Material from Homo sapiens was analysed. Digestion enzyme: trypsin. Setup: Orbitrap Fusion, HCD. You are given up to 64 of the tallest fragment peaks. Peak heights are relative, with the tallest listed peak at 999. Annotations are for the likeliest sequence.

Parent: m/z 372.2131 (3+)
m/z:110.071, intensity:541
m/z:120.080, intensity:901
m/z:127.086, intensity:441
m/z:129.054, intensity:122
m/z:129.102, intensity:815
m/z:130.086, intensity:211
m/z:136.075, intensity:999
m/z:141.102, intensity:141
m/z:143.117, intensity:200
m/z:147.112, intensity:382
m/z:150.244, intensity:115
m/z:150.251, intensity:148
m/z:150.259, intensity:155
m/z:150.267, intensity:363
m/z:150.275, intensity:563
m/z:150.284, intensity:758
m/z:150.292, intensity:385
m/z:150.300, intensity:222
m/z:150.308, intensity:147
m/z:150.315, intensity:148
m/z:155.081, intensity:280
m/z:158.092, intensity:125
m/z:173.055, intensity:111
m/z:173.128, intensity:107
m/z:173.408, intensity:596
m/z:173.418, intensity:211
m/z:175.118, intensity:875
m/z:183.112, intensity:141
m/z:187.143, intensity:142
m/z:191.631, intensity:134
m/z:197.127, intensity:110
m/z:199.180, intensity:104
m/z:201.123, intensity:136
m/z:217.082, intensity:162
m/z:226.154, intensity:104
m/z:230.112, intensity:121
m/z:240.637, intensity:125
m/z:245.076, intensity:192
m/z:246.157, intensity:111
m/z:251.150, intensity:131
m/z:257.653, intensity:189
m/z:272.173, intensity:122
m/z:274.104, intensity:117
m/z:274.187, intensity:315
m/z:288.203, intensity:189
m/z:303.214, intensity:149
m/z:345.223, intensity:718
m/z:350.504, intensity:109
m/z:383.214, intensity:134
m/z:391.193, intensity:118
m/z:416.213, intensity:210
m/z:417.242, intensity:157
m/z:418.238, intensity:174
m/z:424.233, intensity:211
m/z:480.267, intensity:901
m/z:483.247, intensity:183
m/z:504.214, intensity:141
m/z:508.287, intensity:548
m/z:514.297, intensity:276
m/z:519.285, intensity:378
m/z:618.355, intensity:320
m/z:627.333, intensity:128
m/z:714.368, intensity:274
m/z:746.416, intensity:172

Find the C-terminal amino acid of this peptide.
The residue is lysine (K).

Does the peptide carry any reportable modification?
The answer is no.

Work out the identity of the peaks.
147.11	y1 +K
303.21	y2 +R
418.24	y3 +D
519.29	y4 +T
618.36	y5 +V
746.42	y6 +Q
424.23	y7++ +T
155.08	b2 +GP
129.10	y1-H2O
130.09	y1-NH3
127.09	a2

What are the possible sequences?
GPLTQVTDRK, near certain

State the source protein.
Bifunctional polynucleotide phosphatase/kinase (PNKP, Q96T60), residues 36 to 45.

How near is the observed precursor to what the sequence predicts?
The m/z calculates to 372.2120, so the error is +2.9 ppm.